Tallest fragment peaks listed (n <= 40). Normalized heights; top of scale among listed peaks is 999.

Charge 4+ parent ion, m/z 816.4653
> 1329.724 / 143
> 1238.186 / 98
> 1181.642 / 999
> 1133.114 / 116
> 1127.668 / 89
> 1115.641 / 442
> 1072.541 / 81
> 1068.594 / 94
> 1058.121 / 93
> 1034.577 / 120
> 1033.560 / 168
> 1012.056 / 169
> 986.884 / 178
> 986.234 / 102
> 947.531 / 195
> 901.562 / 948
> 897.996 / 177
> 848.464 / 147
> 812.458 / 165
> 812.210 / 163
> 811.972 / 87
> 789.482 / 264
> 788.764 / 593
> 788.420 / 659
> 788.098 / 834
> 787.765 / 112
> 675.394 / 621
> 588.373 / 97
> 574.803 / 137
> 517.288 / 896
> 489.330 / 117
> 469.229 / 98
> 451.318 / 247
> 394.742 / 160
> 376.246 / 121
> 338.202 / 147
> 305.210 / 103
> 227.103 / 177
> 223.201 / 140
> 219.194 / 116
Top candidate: [iTRAQ8plex]-AIADLLPEIEVVK[iTRAQ8plex]DDPFNSHK[iTRAQ8plex]
Confidence: near certain, 99%
PTMs: an iTRAQ 8-plex tag on the N-terminus, an iTRAQ 8-plex tag on K13 and an iTRAQ 8-plex tag on K21
Intensity explained: 76%
From protein: Mg-protoporphyrin IX chelatase (chlI, A0A6B9XTZ5)
Residues: 57-77
Protein's organism: Phaeodactylum tricornutum
Residues the ladder does not order: A3-D4, K13-D14, P16-N18
Labelled peaks: 1181.642 = y15++ | 901.562 = b6 | 517.288 = y6++ | 788.098 = y15+++ | 675.394 = b4 | 1115.641 = b15++ | 451.318 = y1 | 947.531 = y11++ | 897.996 = y10++ | 227.103 = int(PE) | 1012.056 = y12++ | 1033.560 = y6 | 812.458 = p-NH3++++ 13C | 812.210 = p-NH3++++ | 338.202 = y3++ | 848.464 = y9++ | 1329.724 = b19-NH3++ | 574.803 = y7++ | 376.246 = b1 | 489.330 = b2 | 1133.114 = y14++ | 305.210 = intact tag | 1238.186 = y16++ | 469.229 = int(PEIE) | 588.373 = y2 | 1068.594 = y13++ | 1058.121 = b14++ | 1127.668 = b8 | 811.972 = p-H2O++++

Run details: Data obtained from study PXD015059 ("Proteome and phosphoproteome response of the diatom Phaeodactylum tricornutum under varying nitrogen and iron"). The sample derives from Phaeodactylum tricornutum. The sample: material: cells. Enzyme: trypsin. What were the spectra measured on? LTQ Orbitrap Velos.